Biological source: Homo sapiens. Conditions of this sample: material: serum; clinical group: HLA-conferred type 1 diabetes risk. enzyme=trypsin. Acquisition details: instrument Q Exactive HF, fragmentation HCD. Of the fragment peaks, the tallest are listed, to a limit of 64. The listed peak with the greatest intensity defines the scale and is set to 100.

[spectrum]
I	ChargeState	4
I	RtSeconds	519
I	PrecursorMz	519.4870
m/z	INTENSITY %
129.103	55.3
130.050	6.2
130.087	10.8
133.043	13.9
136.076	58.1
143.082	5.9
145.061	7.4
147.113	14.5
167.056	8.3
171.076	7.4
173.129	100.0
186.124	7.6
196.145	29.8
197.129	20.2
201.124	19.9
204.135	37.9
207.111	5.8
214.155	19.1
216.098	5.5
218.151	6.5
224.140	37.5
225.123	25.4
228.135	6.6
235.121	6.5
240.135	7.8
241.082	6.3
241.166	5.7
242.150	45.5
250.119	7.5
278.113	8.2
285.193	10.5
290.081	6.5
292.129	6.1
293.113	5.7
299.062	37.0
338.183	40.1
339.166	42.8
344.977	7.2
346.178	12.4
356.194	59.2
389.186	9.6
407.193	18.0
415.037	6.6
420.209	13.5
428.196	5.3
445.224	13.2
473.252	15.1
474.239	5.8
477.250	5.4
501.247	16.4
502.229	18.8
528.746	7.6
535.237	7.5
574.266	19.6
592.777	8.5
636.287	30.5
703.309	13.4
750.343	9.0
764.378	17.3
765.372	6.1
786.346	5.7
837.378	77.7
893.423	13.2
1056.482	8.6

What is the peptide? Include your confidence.
* KGVC[+57.0215]EETSGAYEKTDTDGK - secure, 99%

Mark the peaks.
136.076 = Imm-Y; 129.103 = y1-H2O; 204.135 = y2; 636.287 = y6; 574.266 = b5; 764.378 = y7; 147.113 = y1; 133.043 = Imm-C(cam); 420.209 = y4; 703.309 = b6; 893.423 = y8; 445.224 = b4; 130.087 = y1-NH3; 285.193 = b3; 1056.482 = y9; 592.777 = y11++; 186.124 = b2; 528.746 = y9++; 535.237 = y5; 292.129 = internal-GAY; 786.346 = b7-H2O; 216.098 = internal-SGA; 428.196 = b4-NH3

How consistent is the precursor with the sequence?
Taking 519.4863 as the calculated m/z, the error equals +1.4 ppm.

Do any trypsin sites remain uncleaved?
Missed cleavage count: 2; located after K1 and K13.

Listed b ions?
b2, b3, b4, b5 and b6.

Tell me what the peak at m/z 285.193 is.
That peak, m/z 285.193, is b3: the first 3 residues (KGV), charge 1+.